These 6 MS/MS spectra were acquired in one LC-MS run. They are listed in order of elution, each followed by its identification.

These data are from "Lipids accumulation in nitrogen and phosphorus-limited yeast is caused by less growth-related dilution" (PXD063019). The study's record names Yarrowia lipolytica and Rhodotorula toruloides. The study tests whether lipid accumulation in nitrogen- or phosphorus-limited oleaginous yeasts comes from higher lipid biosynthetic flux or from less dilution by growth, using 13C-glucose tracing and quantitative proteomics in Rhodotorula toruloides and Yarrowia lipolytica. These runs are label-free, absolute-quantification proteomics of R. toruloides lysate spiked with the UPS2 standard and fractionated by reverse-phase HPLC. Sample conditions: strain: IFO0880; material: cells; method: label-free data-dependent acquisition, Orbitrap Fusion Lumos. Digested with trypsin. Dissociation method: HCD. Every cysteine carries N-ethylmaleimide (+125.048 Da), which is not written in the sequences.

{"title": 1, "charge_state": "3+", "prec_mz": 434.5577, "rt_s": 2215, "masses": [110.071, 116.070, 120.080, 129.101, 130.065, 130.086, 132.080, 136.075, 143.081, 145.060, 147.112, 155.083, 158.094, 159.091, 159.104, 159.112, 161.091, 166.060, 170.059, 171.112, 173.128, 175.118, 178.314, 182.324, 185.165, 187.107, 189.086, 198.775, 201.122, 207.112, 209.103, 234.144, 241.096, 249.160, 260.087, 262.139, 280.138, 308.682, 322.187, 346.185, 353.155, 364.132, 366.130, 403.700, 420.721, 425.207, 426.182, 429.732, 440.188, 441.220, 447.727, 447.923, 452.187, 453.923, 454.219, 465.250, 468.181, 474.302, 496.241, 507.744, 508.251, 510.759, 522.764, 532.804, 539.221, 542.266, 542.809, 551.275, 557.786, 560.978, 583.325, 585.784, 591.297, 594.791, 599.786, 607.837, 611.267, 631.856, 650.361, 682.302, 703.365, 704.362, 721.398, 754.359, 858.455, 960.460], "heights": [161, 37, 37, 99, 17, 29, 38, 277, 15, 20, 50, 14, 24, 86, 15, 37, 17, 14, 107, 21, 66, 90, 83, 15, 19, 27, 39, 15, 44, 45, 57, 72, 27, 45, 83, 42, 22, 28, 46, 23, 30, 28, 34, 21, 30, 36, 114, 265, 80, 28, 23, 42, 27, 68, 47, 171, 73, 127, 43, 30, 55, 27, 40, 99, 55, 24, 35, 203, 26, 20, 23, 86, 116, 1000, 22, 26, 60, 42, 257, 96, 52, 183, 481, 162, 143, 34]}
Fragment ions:
  110.071 H immonium
  120.080 F immonium
  145.060 internal SG
  158.094 y1-NH3
  173.128 a2
  175.118 y1
  201.122 b2
  209.103 internal AH
  260.087 internal SGD
  280.138 internal AHA
  322.187 y2
  429.732 y7++
  465.250 y8++
  522.764 y9++
  542.266 y10-H2O++
  551.275 y10++
  585.784 y11-H2O++
  594.791 y11++
  650.361 y5
  721.398 y6
  858.455 y7
Call: ISGDAHASQLFR - firm, 99%
Molecular formula: C56H88N18O18
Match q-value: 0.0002
Measured neutral mass: 1300.651 Da

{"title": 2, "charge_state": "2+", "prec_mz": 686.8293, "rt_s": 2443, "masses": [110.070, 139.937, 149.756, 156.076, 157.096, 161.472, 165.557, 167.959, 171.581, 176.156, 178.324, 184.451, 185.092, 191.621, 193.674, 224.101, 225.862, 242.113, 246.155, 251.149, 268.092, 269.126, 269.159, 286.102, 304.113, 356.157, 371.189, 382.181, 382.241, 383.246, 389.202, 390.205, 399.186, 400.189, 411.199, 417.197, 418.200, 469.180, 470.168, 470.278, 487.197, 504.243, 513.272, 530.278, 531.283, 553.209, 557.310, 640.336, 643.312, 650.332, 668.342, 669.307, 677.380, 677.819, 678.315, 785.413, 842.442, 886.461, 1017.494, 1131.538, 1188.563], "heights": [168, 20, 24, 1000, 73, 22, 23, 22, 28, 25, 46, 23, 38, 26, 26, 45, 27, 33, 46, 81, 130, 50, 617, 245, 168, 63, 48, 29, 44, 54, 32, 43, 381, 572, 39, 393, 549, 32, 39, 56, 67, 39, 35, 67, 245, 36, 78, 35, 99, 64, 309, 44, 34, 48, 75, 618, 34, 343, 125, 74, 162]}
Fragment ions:
  157.096 a2
  185.092 b2
  224.101 b3-H2O
  242.113 b3
  246.155 y2
  269.126 internal PGN
  356.157 b4
  469.180 b5-H2O
  470.168 b5-NH3
  487.197 b5
  504.243 y4
  643.312 y12++
  677.819 p-H2O++
  678.315 p-NH3++
  785.413 y7
  886.461 y8
  1017.494 y9
  1131.538 y10
  1188.563 y11
Call: SPGNMTPALEEAR - firm, 99%
Molecular formula: C56H93N17O21S
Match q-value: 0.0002
Measured neutral mass: 1371.644 Da

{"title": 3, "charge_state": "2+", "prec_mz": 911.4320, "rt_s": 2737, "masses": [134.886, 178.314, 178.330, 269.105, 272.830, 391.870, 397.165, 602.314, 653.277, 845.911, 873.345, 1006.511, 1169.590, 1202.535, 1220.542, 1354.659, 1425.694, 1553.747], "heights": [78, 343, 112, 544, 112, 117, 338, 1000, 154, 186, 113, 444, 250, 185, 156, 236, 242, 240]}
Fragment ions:
  269.105 b2
  397.165 b3
  602.314 y6
  653.277 b6
  845.911 y16++
  1006.511 y10
  1169.590 y11
  1202.535 b11-H2O
  1220.542 b11
  1354.659 y13
  1425.694 y14
  1553.747 y15
Call: MHQANAYGFTVPEGATK - good, 90%
Molecular formula: C80H120N22O25S
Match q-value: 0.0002
Measured neutral mass: 1820.849 Da

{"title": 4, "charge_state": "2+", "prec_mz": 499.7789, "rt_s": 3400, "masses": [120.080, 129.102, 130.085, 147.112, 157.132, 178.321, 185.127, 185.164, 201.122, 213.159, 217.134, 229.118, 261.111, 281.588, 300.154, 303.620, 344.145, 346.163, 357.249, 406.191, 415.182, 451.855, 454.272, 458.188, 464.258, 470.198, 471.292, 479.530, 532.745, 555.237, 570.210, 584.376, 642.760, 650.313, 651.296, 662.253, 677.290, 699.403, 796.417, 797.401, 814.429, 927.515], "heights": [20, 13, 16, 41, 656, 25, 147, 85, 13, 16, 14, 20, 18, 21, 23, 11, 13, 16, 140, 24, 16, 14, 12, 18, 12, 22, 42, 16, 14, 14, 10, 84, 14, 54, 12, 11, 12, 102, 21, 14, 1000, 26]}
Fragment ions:
  129.102 y1-H2O
  130.085 y1-NH3
  147.112 y1
  157.132 a2
  185.127 b2
  201.122 internal ID-CO
  229.118 internal ID
  300.154 b3
  344.145 internal IDD
  357.249 y3
  415.182 b4
  458.188 internal DDLN
  464.258 y8++
  471.292 y4
  584.376 y5
  699.403 y6
  796.417 y7-H2O
  797.401 y7-NH3
  814.429 y7
  927.515 y8
Call: AIDDLNPLK - firm, 99%
Molecular formula: C44H75N11O15
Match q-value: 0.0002
Measured neutral mass: 997.543 Da

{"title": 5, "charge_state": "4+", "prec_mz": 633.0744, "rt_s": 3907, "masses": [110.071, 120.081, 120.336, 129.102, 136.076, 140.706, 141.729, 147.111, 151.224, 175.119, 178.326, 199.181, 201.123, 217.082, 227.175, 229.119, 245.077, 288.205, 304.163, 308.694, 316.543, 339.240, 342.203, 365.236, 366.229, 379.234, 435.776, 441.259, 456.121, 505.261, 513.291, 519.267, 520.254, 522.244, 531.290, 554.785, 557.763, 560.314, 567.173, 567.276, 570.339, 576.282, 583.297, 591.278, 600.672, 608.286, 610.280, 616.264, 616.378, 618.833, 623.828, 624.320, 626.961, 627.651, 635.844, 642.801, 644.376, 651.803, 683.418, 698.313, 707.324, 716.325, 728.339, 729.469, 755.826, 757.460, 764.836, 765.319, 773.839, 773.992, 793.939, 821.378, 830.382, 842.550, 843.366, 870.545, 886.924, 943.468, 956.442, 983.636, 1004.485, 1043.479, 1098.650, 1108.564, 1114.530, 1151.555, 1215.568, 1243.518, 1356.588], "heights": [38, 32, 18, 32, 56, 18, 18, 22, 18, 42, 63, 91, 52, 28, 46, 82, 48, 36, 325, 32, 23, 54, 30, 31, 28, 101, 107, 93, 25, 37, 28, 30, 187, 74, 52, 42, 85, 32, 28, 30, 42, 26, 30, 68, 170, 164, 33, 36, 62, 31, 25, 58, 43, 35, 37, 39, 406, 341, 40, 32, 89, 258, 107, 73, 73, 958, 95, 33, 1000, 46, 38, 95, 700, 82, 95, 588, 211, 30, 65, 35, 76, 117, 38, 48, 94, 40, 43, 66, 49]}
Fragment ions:
  110.071 H immonium
  175.119 y1
  199.181 internal IL-CO
  201.123 internal SI
  217.082 internal ES
  227.175 internal IL
  229.119 internal LD
  245.077 internal DE
  304.163 y2
  342.203 internal ILD
  379.234 b7++
  435.776 b8++
  522.244 y9++
  531.290 b5
  557.763 y10++
  591.278 y5
  608.286 y11++
  616.378 a6
  642.801 y12-H2O++
  644.376 b6
  651.803 y12++
  707.324 y13-H2O++
  716.325 y13++
  728.339 y6
  729.469 a7
  757.460 b7
  764.836 y14-H2O++
  765.319 y14-NH3++
  773.839 y14++
  821.378 y15-H2O++
  830.382 y15++
  842.550 a8
  843.366 y7
  870.545 b8
  886.924 y16++
  943.468 y17++
  956.442 y8
  983.636 b9
  1043.479 y9
  1098.650 b10
  1215.568 y11
Call: LRSSSILILDESTASLDHATDER - firm, 99%
Molecular formula: C105H177N31O41
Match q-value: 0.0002
Measured neutral mass: 2528.268 Da

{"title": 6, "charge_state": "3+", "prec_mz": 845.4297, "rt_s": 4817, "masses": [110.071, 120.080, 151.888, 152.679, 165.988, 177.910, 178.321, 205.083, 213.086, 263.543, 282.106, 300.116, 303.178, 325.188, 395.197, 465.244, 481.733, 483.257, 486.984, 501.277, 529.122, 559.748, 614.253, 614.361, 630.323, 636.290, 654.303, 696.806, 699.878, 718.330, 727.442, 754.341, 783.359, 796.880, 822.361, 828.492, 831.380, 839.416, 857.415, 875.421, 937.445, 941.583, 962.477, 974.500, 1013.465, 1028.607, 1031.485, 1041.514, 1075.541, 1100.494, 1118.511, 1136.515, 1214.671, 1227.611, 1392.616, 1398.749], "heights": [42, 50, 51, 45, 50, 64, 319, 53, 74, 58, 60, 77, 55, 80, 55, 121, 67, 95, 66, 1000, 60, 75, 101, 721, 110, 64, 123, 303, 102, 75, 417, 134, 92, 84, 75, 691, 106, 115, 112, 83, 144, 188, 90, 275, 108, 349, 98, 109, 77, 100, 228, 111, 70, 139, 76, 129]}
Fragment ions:
  120.080 F immonium
  213.086 internal PD
  282.106 internal SPD-H2O
  300.116 internal SPD
  303.178 y2
  325.188 b3
  395.197 b4-NH3
  465.244 b5-H2O
  483.257 b5
  501.277 y4
  614.361 y5
  630.323 b6
  699.878 y13++
  727.442 y6
  828.492 y7
  839.416 p-H2O+++
  857.415 b9-H2O
  875.421 b9
  941.583 y8
  1028.607 y9
  1031.485 b11-H2O
  1118.511 b12-H2O
  1136.515 b12
  1398.749 y13
Call: NPLSAFSSASSSPDSASLTILPTQR - firm, 99%
Molecular formula: C108H176N30O40
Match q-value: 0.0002
Protein's organism: Rhodotorula toruloides
Measured neutral mass: 2533.267 Da